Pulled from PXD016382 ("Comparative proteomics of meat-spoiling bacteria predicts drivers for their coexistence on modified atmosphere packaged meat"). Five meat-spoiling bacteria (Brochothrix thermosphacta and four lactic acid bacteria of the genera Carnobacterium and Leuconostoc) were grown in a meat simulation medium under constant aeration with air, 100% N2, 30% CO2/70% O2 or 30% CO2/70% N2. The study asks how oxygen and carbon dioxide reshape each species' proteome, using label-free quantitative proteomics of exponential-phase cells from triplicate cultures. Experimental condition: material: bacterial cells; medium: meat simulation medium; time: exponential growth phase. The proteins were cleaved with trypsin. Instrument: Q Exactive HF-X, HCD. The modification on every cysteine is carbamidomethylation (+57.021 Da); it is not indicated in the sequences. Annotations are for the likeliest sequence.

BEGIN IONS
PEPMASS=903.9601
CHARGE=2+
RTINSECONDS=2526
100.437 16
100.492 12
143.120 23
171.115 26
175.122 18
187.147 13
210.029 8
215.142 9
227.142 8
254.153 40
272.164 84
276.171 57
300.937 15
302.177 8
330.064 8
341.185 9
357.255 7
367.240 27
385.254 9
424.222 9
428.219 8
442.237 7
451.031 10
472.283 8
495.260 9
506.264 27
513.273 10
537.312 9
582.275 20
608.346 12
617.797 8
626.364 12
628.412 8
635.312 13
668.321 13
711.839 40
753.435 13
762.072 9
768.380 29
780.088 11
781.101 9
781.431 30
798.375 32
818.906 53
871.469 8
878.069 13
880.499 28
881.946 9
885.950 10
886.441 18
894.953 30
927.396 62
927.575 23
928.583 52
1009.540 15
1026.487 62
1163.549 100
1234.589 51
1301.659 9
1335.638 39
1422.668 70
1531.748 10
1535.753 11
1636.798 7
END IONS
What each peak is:
y1 175.12
y2 276.17
y4 506.26
y5 635.31
y6 798.38
y8 1026.49
y9 1163.55
y9(2+) 582.28
y10 1234.59
y10(2+) 617.80
y11 1335.64
y11(2+) 668.32
y12 1422.67
y12(2+) 711.84
y13 1535.75
y13(2+) 768.38
y14 1636.80
y14(2+) 818.91
b2 171.12
b3 272.16
b4 385.25
b5 472.28
b8 781.43
b9 880.50
b10 1009.54
b12 1301.66
b14 1531.75
b3-18 254.15
b4-18 367.24
b7-18 626.36
a2 143.12
a4 357.26
a8 753.44
precursor-18(2+) 894.95
int IT-28 187.15
int IT 215.14
int TIS 302.18
Candidates: {"GITISTAHVEYETETR": 0.99}
Explained intensity: 73% | Cleavages seen: 13 of 15 | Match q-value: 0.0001 | Protein match: Elongation factor Tu (tuf, A0A1D2KGU1) | Protein's organism: Brochothrix thermosphacta | Precursor neutral mass: 1805.906 Da | Residues whose order the peaks leave open: G1-I2, T13-E14